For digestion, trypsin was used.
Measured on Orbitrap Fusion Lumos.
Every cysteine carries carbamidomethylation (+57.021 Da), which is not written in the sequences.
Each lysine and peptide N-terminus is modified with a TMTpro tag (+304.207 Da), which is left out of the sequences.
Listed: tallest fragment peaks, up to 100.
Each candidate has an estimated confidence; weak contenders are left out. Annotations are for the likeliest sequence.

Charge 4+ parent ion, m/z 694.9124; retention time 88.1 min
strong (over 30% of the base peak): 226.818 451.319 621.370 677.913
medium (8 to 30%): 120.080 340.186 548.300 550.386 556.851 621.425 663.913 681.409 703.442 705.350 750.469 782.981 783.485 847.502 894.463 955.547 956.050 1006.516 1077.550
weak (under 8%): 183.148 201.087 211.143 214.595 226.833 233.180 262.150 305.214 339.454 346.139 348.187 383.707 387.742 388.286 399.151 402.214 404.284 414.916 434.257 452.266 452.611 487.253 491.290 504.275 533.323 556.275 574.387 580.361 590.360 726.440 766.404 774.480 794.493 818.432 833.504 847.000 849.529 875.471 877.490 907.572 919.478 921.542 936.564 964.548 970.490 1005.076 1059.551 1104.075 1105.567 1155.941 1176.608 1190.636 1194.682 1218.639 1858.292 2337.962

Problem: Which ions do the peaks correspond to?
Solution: 120.080 imm. F; 183.148 int(LP-CO); 201.087 int(EA); 211.143 int(LP); 305.214 tag ion; 340.186 int(ELP); 434.257 b1; 451.319 y1; 487.253 int(PLEF); 533.323 b2; 550.386 y2; 556.851 b4(2+); 621.370 b5(2+); 621.425 y3; 677.913 b6(2+); 726.440 b7(2+); 750.469 y4; 782.981 b8(2+); 783.485 b8(2+)+i; 847.502 b9(2+); 849.529 y5; 936.564 y6; 955.547 b11-H2O(2+); 956.050 b11-H2O(2+)+i; 964.548 b11(2+); 1005.076 b12-H2O(2+)

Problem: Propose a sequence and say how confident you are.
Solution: EVFKELPLEFSVEAVK - 99%
Probable second peptide in the scan: NEFAQLASTINESLSR [z=3] - 262.150 y2; 548.300 b2; 705.350 y6; 766.404 b4; 818.432 y7; 894.463 b5; 919.478 y8; 1006.516 y9; 1077.550 y10; 1190.636 y11